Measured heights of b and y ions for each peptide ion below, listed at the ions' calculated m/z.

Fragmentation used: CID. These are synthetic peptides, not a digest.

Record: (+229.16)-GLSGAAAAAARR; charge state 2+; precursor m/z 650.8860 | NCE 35
287.192 <49> <b1>
331.220 <33> <y2>
379.225 <16> <y8^2>
400.276 <65> <b2>
451.252 <16> <y10^2>
473.294 <147> <y4>
487.308 <49> <b3>
507.794 <33> <y11^2>
544.329 <147> <b4>
563.830 <442> <b11^2>
615.366 <966> <b5>
686.406 <65> <y7>
757.443 <82> <y8>
814.464 <49> <y9>
828.478 <82> <b8>
899.515 <82> <b9>
901.496 <49> <y10>
970.552 <65> <b10>
1126.653 <999> <b11>

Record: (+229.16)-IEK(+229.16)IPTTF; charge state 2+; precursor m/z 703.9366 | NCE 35
267.134 <70> <y2>
343.254 <140> <b1>
465.234 <160> <y4>
471.823 <689> <b4^2>
472.297 <420> <b2>
520.349 <110> <b5^2>
532.813 <40> <y7^2>
570.873 <639> <b6^2>
578.318 <40> <y5>
621.397 <999> <b7^2>
829.555 <250> <b3>
935.576 <160> <y6>
942.639 <470> <b4>
1064.619 <230> <y7>
1140.739 <30> <b6>
1241.787 <10> <b7>

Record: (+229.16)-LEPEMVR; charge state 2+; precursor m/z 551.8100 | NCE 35
175.119 <240> <y1>
274.187 <20> <y2>
316.165 <20> <y5^2>
343.254 <240> <b1>
405.228 <500> <y3>
472.297 <969> <b2>
534.270 <200> <y4>
569.350 <20> <b3>
631.323 <999> <y5>
698.392 <769> <b4>
760.366 <310> <y6>
829.433 <699> <b5>
928.501 <519> <b6>

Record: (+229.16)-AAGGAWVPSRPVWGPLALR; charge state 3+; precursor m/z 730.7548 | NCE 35
301.207 <100> <b1>
359.240 <33> <y3>
372.244 <83> <b2>
429.266 <50> <b3>
472.324 <33> <y4>
486.287 <100> <b4>
504.803 <33> <y9^2>
557.324 <333> <b5>
569.377 <67> <y5>
582.854 <67> <y10^2>
591.833 <233> <b10^2>
626.398 <150> <y6>
640.359 <200> <b11^2>
674.896 <333> <y12^2>
689.893 <117> <b12^2>
724.430 <17> <y13^2>
743.404 <450> <b6>
782.933 <83> <b13^2>
811.444 <283> <b14^2>
812.478 <200> <y7>
817.470 <117> <y14^2>
842.472 <466> <b7>
852.988 <67> <y15^2>
859.970 <83> <b15^2>
881.499 <117> <y16^2>
910.010 <300> <y17^2>
911.546 <50> <y8>
916.512 <316> <b16^2>
939.525 <50> <b8>
945.529 <533> <y18^2>
952.031 <516> <b17^2>
1008.599 <999> <y9>
1026.557 <17> <b9>

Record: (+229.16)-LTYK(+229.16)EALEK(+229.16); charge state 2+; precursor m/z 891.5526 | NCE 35
343.254 <270> <b1>
376.276 <849> <y1>
444.302 <220> <b2>
482.815 <40> <b4^2>
505.318 <430> <y2>
547.337 <160> <b5^2>
582.855 <170> <b6^2>
588.374 <180> <y6^2>
607.365 <160> <b3>
618.402 <420> <y3>
639.397 <180> <b7^2>
669.905 <280> <y7^2>
689.440 <999> <y4>
703.918 <500> <b8^2>
720.429 <989> <y8^2>
818.482 <679> <y5>
964.623 <549> <b4>
1093.666 <919> <b5>
1164.703 <529> <b6>
1175.740 <420> <y6>
1277.787 <539> <b7>
1338.803 <340> <y7>
1406.830 <969> <b8>
1439.851 <629> <y8>

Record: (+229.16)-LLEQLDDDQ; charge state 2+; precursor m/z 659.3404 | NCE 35
262.103 <302> <y2>
343.254 <316> <b1>
377.130 <250> <y3>
456.338 <657> <b2>
492.157 <592> <y4>
585.381 <802> <b3>
605.241 <487> <y5>
713.440 <789> <b4>
733.300 <342> <y6>
826.524 <999> <b5>
862.342 <131> <y7>
941.551 <368> <b6>
975.427 <66> <y8>
1056.578 <210> <b7>
1171.604 <171> <b8>

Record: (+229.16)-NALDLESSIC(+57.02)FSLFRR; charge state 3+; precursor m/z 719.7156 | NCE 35
331.220 <37> <y2>
339.706 <19> <y5^2>
344.213 <92> <b1>
413.240 <19> <y6^2>
415.250 <130> <b2>
478.288 <37> <y3>
493.255 <74> <y7^2>
528.334 <166> <b3>
549.797 <19> <y8^2>
591.373 <185> <y4>
593.313 <74> <y9^2>
636.830 <666> <y10^2>
643.361 <999> <b4>
678.405 <74> <y5>
701.351 <518> <y11^2>
756.445 <296> <b5>
757.893 <925> <y12^2>
815.406 <92> <y13^2>
825.473 <111> <y6>
871.948 <74> <y14^2>
885.488 <314> <b6>
907.467 <314> <y15^2>
972.520 <74> <b7>
985.504 <130> <y7>
992.014 <481> <b15^2>
1059.552 <92> <b8>
1098.588 <37> <y8>
1172.636 <55> <b9>

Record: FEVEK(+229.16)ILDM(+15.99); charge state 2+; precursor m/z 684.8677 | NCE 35
277.118 <150> <b2>
281.080 <480> <y2>
376.187 <130> <b3>
394.164 <320> <y3>
431.747 <60> <b5^2>
432.757 <20> <y5^2>
488.289 <180> <b6^2>
497.278 <30> <y6^2>
505.229 <80> <b4>
507.248 <230> <y4>
544.831 <230> <b7^2>
546.812 <370> <y7^2>
602.345 <849> <b8^2>
611.334 <50> <y8^2>
862.487 <370> <b5>
864.506 <210> <y5>
975.571 <799> <b6>
993.549 <180> <y6>
1088.655 <999> <b7>
1092.617 <80> <y7>
1203.682 <320> <b8>

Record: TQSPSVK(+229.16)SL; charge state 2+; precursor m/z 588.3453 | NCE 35
219.134 <20> <y2>
230.114 <769> <b2>
317.146 <300> <b3>
338.234 <10> <y4^2>
381.750 <20> <y5^2>
414.198 <20> <b4>
430.276 <480> <y6^2>
473.792 <639> <y7^2>
479.282 <260> <b7^2>
501.230 <50> <b5>
522.798 <410> <b8^2>
537.821 <50> <y8^2>
576.392 <330> <y3>
600.299 <70> <b6>
675.460 <50> <y4>
762.492 <70> <y5>
859.545 <999> <y6>
946.577 <989> <y7>
957.557 <20> <b7>

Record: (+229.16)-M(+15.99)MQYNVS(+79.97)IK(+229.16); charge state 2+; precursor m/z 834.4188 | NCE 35
376.276 <719> <y1>
377.206 <180> <b1>
378.217 <20> <y4^2>
489.360 <999> <y2>
508.246 <100> <b2>
516.770 <10> <y6^2>
580.799 <40> <y7^2>
636.305 <190> <b3>
656.358 <220> <y3>
755.427 <450> <y4>
799.368 <240> <b4>
869.469 <70> <y5>
913.411 <140> <b5>
1012.479 <350> <b6>
1032.533 <100> <y6>
1179.478 <20> <b7>
1291.632 <50> <y8>
1292.562 <50> <b8>

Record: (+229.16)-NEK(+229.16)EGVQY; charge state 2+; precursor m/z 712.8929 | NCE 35
310.140 <10> <y2>
344.213 <40> <b1>
466.230 <100> <y4>
473.256 <110> <b2>
480.282 <360> <b4^2>
508.792 <240> <b5^2>
558.327 <410> <b6^2>
622.356 <999> <b7^2>
830.514 <30> <b3>
952.530 <130> <y6>
959.556 <50> <b4>
1016.578 <30> <b5>
1081.573 <40> <y7>
1115.646 <130> <b6>

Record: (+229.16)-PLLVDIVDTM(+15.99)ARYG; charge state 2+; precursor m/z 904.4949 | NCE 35
395.204 <30> <y3>
440.307 <240> <b2>
466.241 <50> <y4>
553.391 <400> <b3>
613.276 <20> <y5>
628.303 <10> <y11^2>
652.460 <280> <b4>
714.324 <679> <y6>
741.387 <50> <y13^2>
767.486 <999> <b5>
785.447 <260> <b12^2>
829.351 <380> <y7>
866.979 <300> <b13^2>
880.570 <240> <b6>
928.419 <80> <y8>
979.639 <170> <b7>
1041.503 <420> <y9>
1094.666 <929> <b8>
1156.530 <160> <y10>
1195.714 <50> <b9>
1255.599 <190> <y11>
1342.749 <20> <b10>
1368.683 <80> <y12>
1413.786 <20> <b11>
1481.767 <20> <y13>